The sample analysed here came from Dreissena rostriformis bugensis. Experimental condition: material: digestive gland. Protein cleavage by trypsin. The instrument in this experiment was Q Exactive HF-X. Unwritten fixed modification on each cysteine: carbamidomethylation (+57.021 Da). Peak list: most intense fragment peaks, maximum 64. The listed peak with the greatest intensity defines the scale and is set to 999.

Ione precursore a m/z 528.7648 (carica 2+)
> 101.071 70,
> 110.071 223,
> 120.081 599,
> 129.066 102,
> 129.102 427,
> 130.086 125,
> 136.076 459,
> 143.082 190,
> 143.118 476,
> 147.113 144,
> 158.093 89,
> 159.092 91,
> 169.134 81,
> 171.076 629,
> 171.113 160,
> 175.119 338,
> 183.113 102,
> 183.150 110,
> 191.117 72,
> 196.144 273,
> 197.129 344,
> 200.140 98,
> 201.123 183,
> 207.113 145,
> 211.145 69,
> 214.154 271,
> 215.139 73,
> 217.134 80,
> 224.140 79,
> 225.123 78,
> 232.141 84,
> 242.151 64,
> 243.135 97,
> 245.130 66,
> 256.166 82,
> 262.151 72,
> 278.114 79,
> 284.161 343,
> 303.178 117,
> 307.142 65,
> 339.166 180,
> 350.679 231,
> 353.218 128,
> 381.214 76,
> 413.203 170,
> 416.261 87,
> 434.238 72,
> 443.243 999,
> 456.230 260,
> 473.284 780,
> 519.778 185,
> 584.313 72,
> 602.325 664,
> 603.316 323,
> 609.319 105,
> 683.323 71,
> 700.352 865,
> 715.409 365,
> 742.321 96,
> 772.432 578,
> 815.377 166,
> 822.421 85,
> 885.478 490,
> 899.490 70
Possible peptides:
#1 QIDPFGHSR [99%]
Modified residues: none; Formula: C46H69N15O14; Calculated mass: 1055.5148 Da; Mass error: +0.2 ppm; Intensity explained: 25%; Bond coverage: 5 of 8; Protein: alpha-mannosidase (DPMN_035724, A0A9D4M9P2); Location: 487-495; Measured neutral mass: 1055.515 Da
Explained peaks:
> 101.071 70 a1,
> 110.071 223 immonium H,
> 120.081 599 immonium F,
> 129.066 102 unassigned,
> 129.102 427 unassigned,
> 130.086 125 unassigned,
> 136.076 459 unassigned,
> 143.082 190 unassigned,
> 143.118 476 unassigned,
> 147.113 144 unassigned,
> 158.093 89 y1-NH3,
> 159.092 91 unassigned,
> 169.134 81 unassigned,
> 171.076 629 unassigned,
> 171.113 160 unassigned,
> 175.119 338 y1,
> 183.113 102 unassigned,
> 183.150 110 unassigned,
> 191.117 72 unassigned,
> 196.144 273 unassigned,
> 197.129 344 unassigned,
> 200.140 98 unassigned,
> 201.123 183 unassigned,
> 207.113 145 unassigned,
> 211.145 69 unassigned,
> 214.154 271 a2,
> 215.139 73 unassigned,
> 217.134 80 unassigned,
> 224.140 79 b2-H2O,
> 225.123 78 b2-NH3,
> 232.141 84 unassigned,
> 242.151 64 b2,
> 243.135 97 unassigned,
> 245.130 66 unassigned,
> 256.166 82 unassigned,
> 262.151 72 y2,
> 278.114 79 unassigned,
> 284.161 343 unassigned,
> 303.178 117 unassigned,
> 307.142 65 unassigned,
> 339.166 180 b3-H2O,
> 350.679 231 y6²⁺,
> 353.218 128 unassigned,
> 381.214 76 unassigned,
> 413.203 170 unassigned,
> 416.261 87 unassigned,
> 434.238 72 unassigned,
> 443.243 999 unassigned,
> 456.230 260 y4,
> 473.284 780 unassigned,
> 519.778 185 unassigned,
> 584.313 72 unassigned,
> 602.325 664 unassigned,
> 603.316 323 unassigned,
> 609.319 105 unassigned,
> 683.323 71 y6-NH3,
> 700.352 865 y6,
> 715.409 365 unassigned,
> 742.321 96 unassigned,
> 772.432 578 unassigned,
> 815.377 166 y7,
> 822.421 85 unassigned,
> 885.478 490 unassigned,
> 899.490 70 unassigned